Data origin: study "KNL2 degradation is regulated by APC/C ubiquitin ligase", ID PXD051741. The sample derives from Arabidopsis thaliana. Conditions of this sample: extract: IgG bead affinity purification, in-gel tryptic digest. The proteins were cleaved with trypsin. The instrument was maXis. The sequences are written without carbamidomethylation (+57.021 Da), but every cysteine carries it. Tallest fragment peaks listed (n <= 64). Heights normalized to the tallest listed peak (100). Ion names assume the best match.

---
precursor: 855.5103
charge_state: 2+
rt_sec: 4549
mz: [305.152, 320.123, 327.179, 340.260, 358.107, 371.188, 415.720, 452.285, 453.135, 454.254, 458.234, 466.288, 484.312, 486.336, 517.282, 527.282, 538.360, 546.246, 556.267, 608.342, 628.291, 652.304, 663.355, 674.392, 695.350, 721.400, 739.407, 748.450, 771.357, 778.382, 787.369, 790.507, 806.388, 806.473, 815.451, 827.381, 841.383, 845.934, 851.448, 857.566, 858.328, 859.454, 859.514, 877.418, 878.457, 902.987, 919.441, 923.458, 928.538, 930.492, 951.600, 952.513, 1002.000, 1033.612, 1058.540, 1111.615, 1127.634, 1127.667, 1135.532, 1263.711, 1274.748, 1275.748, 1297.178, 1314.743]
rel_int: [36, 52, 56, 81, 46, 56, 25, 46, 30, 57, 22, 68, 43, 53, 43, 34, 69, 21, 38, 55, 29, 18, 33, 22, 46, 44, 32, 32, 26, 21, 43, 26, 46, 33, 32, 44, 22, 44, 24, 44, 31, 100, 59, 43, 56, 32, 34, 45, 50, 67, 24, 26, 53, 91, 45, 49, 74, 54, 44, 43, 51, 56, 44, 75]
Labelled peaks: b5 at 484.312, y7 at 815.451, y8 at 928.538, y10 at 1127.634
Sequence: GLLLSVQAIQALLENK
ID confidence: probable, 90%
Competing matches: none close
Calculated mass: 1709.0087 Da | Bond coverage: 4 of 15 | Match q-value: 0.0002 | Residues whose order the peaks leave open: G1-S5, Q7-A8, Q10-K16